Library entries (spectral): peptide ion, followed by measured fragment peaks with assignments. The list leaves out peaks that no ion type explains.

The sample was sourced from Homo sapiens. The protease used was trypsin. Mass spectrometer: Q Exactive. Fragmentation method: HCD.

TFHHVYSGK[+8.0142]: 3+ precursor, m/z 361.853
110.0718 [1000] <imm H>
120.0811 [429] <imm F>
136.0759 [502] <imm Y>
137.1168 [525] <y1-H2O>
155.1273 [307] <y1>
194.1390 [112] <y2-H2O>
209.1405 [106] <int(HV-CO)>
212.1488 [299] <y2>
221.1289 [830] <a2>
237.1349 [150] <int(HV)>
247.1301 [78] <int(HH-CO)>
251.1024 [74] <int(YS)>
257.1396 [84] <int(FH-CO)>
275.1256 [306] <int(HH)>
285.1347 [317] <int(FH)>
299.1797 [430] <y3>
349.6904 [244] <y6²⁺>
355.8502 [58] <precursor-H2O³⁺>
374.1948 [75] <int(HHV)>
386.1817 [204] <b3>
418.2200 [451] <y7²⁺>
422.1946 [120] <int(FHH)>
462.2434 [451] <y4>
491.7529 [159] <y8²⁺>
495.2454 [72] <a4>
523.2401 [126] <b4>
561.3115 [240] <y5>
698.3711 [336] <y6>
Est. probability: 99%

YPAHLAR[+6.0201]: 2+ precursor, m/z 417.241
110.0720 [591] <imm H>
136.0763 [1000] <imm Y>
141.1029 [188] <int(PA-CO)>
169.0976 [102] <int(PA)>
181.1395 [371] <y1>
185.1291 [213] <int(LA)>
209.1049 [95] <int(AH)>
233.1313 [164] <a2>
251.1497 [92] <int(HL)>
251.6643 [639] <y4²⁺>
261.1230 [99] <b2>
287.1828 [184] <y5²⁺>
335.7095 [958] <y6²⁺>
365.2620 [382] <y3>
502.3204 [483] <y4>
573.3589 [837] <y5>
670.4109 [595] <y6>
Est. probability: 99%

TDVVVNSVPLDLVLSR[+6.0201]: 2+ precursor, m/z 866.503
181.1399 [215] <y1>
217.0828 [277] <b2>
268.1697 [145] <y2>
316.1514 [734] <b3>
381.2534 [120] <y3>
387.2261 [113] <a4>
415.2204 [414] <b4>
593.4070 [208] <y5>
708.4290 [113] <y6>
918.5742 [1000] <y8>
1017.6381 [134] <y9>
1104.6543 [216] <y10>
1218.7179 [498] <y11>
1317.7808 [290] <y12>
Est. probability: 98%

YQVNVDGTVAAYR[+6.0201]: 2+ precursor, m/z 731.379
101.0718 [70] <imm Q>
136.0763 [1000] <imm Y>
181.1394 [74] <y1>
214.1202 [100] <int(VN)>
275.1053 [143] <b2-NH3>
292.1300 [628] <b2>
391.2030 [121] <b3>
486.2748 [104] <y4>
743.4119 [311] <y7>
858.4426 [422] <y8>
957.4959 [179] <y9>
1071.5552 [424] <y10>
1170.6276 [489] <y11>
Est. probability: 99%